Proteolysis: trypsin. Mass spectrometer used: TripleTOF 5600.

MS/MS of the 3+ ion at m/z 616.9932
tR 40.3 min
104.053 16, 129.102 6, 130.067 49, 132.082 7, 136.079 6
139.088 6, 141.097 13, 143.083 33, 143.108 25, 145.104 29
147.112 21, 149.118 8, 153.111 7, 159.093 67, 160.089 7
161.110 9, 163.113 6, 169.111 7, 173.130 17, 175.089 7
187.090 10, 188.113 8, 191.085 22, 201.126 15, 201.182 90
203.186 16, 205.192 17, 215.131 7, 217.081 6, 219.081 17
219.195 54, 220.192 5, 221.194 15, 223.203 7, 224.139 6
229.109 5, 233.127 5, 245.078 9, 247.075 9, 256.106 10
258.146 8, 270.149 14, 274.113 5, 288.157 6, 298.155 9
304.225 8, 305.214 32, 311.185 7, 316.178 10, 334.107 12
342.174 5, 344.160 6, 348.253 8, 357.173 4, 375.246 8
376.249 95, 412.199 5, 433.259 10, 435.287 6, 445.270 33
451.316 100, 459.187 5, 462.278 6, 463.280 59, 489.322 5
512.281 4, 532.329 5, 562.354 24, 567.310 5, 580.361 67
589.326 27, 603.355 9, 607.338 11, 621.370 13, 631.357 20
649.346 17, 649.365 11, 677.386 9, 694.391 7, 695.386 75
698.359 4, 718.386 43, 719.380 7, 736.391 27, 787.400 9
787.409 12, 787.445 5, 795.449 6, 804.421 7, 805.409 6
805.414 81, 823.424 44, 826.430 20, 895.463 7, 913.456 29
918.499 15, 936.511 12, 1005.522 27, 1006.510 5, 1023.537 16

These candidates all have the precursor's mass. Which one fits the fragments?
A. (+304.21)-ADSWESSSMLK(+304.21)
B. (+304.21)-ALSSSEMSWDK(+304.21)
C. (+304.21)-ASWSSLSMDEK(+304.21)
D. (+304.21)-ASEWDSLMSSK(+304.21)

Option C.

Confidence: 99%
Fragment matches:
y1 +K(+304.21) 451.316
y2 +E 580.361
y3 +D 695.386
y4 +M 826.430
y5 +S 913.456
b1 +(+304.21)-A 376.249
b2 +S 463.280
b3 +W 649.365
b4 +S 736.391
b5 +S 823.424
b6 +L 936.511
b7 +S 1023.537
y2-H2O 562.354
y3-H2O 677.386
b2-H2O 445.270
b3-H2O 631.357
b4-H2O 718.386
b5-H2O 805.414
b6-H2O 918.499
b7-H2O 1005.522
a1 348.253
a2 435.287
a3 621.370
int. SM-CO 191.085
int. DE-CO 217.081
int. SM 219.081
int. DE 245.078
int. MD 247.075
int. SSL 288.157
int. SMD 334.107
imm(M) 104.053
imm(W) 159.093
intact tag 305.214